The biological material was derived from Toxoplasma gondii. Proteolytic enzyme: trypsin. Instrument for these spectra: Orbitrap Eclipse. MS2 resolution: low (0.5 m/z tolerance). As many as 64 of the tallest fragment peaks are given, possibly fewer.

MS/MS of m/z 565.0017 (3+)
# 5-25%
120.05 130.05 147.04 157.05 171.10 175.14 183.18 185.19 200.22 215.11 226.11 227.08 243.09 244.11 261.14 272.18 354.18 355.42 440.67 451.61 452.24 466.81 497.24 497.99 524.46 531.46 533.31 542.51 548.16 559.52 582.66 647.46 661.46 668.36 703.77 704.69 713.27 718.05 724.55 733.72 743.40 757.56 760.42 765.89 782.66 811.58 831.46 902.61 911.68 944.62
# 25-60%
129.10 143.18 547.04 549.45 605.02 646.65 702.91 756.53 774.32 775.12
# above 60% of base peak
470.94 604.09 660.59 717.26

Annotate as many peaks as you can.
- 604.09: b10(2+)
- 660.59: b11(2+)
- 717.26: b12(2+)
- 774.32: b13(2+)
- 129.10: a1 or y1-18
- 547.04: b9(2+)
- 261.14: y2
- 120.05: Imm-F
- 704.69: y12(2+)
- 147.04: y1
- 244.11: y2-17 or y4(2+)
- 440.67: b7(2+) or b11(3+)
- 497.24: b8(2+)

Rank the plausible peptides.
REPRPFPIVNILNK
Match probability: 99%
Runners-up: -

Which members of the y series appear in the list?
y1, y2 and y12.

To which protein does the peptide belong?
Bifunctional dihydrofolate reductase-thymidylate synthase (Q07422), residues 566 to 579.

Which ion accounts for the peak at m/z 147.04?
The signal at m/z 147.04 is annotated y1: the last residue (K), charge 1+.